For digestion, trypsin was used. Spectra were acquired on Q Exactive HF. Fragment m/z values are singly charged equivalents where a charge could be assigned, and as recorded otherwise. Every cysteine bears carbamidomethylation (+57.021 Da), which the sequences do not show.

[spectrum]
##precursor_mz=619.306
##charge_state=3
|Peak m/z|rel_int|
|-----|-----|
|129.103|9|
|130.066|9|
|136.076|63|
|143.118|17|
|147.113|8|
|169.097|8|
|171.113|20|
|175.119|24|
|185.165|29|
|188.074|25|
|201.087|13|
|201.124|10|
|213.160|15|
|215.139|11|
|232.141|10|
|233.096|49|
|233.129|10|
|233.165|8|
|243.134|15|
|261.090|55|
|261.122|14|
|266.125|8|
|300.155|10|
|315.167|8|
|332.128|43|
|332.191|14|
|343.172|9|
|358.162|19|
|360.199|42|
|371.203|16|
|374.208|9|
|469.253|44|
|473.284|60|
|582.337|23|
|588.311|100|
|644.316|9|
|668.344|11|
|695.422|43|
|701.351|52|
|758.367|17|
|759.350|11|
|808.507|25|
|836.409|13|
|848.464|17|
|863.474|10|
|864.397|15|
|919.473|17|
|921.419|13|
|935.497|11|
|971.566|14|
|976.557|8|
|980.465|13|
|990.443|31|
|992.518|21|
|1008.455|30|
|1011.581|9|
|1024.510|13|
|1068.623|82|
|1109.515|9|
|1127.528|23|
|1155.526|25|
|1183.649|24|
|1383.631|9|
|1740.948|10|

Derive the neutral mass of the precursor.
Subtract 1.00728 from the m/z and multiply the result by 3: 1854.896 Da.

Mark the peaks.
175.119: y1+ +R, 360.199: y4+ +GGA, 473.284: y5+ +I, 588.311: y6+ +D, 848.464: y8+ +FI, 935.497: y9+ +S, 992.518: y10+ +G, 371.203: b3+ +RVD, 644.316: b5+ +WS, 864.397: b7+ +GY, 921.419: b8+ +G, 1008.455: b9+ +S, 1155.526: b10+ +F, 1383.631: b12+ +ID, 343.172: y4-NH3+, 990.443: b9-H2O+, 836.409: a7+, 980.465: a9+, 1127.528: a10+, 136.076: imm(Y)

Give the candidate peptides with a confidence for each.
RVDWSGYGSFIDIGGAR
Confidence: confident, 99%

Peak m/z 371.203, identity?
m/z 371.203, ion b3+, the first 3 residues (RVD), charge 1+.

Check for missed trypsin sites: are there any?
Missed after R1; count 1.